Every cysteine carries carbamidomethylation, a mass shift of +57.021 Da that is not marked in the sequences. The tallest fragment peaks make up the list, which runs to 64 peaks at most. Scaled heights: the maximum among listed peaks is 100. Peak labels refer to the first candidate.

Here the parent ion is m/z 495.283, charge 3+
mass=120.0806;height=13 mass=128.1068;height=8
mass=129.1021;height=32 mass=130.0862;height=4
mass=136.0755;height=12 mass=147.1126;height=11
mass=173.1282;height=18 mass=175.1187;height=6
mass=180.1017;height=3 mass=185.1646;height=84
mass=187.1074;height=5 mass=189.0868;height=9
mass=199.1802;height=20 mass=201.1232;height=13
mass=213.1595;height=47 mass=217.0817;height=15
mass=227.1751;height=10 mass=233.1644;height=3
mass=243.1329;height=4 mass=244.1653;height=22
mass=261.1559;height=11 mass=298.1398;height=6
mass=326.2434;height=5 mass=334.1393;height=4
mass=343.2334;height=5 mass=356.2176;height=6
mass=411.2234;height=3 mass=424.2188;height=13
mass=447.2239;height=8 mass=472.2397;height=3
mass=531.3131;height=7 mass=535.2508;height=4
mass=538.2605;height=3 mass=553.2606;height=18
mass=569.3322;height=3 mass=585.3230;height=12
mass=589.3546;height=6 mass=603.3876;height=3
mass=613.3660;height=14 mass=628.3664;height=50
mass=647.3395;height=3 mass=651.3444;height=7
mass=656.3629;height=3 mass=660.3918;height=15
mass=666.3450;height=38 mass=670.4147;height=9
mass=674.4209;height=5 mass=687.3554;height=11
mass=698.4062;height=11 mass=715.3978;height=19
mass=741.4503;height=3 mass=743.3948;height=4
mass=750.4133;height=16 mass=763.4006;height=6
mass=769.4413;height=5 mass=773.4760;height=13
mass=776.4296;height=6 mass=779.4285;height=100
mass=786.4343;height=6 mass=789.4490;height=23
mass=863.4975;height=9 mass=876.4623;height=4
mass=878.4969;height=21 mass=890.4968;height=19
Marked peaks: {"129.1021": "y1-18", "130.0862": "y1-17", "147.1126": "y1", "199.1802": "a2", "201.1232": "y2-17", "227.1751": "b2", "531.3131": "y5", "585.3230": "b5", "628.3664": "y6", "670.4147": "a6", "698.4062": "b6", "715.3978": "y7", "741.4503": "a7", "769.4413": "b7", "786.4343": "y8"}
Call: ILKDDIASPAELAK
Confidence: 99%
Competing matches: n/a
Mods: none; Elemental formula: C66H114N16O22; Matched intensity: 24%; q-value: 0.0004; Protein match: Nuclear pore complex protein Nup136a (NbNup136a, W6JLE5); Location: 211-224; Precursor neutral mass: 1482.827 Da; Order taken from the database: K3-D5, A10-A13

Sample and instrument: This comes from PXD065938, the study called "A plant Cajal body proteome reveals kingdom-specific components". Taxon: Nicotiana benthamiana. The sample: material: leaf nuclear fractions and isolated Cajal bodies; extract: fluorescence-activated sorted nuclei and particles, crosslink reversed; method: label-free, Orbitrap Exploris 480, top20 HCD; pooled peak list. Proteins were proteolysed with trypsin. Charge deconvolution was applied to those fragments whose charge was readable.